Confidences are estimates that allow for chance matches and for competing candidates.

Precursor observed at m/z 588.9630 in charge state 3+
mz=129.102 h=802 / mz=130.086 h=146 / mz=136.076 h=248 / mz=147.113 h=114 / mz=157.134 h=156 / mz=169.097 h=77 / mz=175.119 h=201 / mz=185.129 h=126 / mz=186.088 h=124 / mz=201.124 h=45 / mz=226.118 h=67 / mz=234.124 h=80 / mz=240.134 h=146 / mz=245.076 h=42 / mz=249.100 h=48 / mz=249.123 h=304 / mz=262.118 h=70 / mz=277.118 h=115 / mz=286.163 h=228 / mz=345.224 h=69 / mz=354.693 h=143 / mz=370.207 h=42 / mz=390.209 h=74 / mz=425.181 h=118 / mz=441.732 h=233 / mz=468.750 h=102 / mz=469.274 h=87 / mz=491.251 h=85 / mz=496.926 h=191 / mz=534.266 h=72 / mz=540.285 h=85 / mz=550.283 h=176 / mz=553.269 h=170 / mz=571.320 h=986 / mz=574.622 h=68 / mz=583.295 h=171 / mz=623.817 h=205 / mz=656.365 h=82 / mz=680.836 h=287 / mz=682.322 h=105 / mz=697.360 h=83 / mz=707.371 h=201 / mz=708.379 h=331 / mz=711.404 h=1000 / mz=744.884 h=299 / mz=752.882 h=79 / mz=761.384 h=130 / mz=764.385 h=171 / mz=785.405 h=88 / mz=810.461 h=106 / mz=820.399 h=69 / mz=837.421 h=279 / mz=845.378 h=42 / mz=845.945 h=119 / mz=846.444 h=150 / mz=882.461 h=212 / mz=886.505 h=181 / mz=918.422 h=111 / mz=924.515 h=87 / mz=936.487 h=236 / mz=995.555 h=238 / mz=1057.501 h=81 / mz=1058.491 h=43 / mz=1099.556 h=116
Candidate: FEKNFYVEHPEVAR, 99%
Modified residues: none
Elemental formula: C82H117N21O23
Theoretical neutral mass: 1763.8631 Da
Precursor mass error: +2.3 ppm
Intensity explained: 44%
Cleavages seen: 10 of 13
Protein: Probable ATP-dependent RNA helicase DDX17 (DDX17, Q92841)
Stretches of unproven order: F1-E2, P10-E11, V12-A13
What each peak is:
ion	m/z
imm Y	136.076
y1	175.119
int NF-CO	234.124
a2	249.123
int NF	262.118
b2	277.118
y5²⁺	286.163
y3	345.224
y6²⁺	354.693
int NFY	425.181
y8²⁺	468.750
y12³⁺	496.926
y9²⁺	550.283
y5	571.320
y10²⁺	623.817
y11²⁺	680.836
y6	708.379
y12²⁺	744.884
y7-NH3	820.399
y7	837.421
y8	936.487
b8	1057.501
y9	1099.556

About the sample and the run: This one is from Homo sapiens. Proteins were cut into peptides with trypsin. Fragmented by HCD.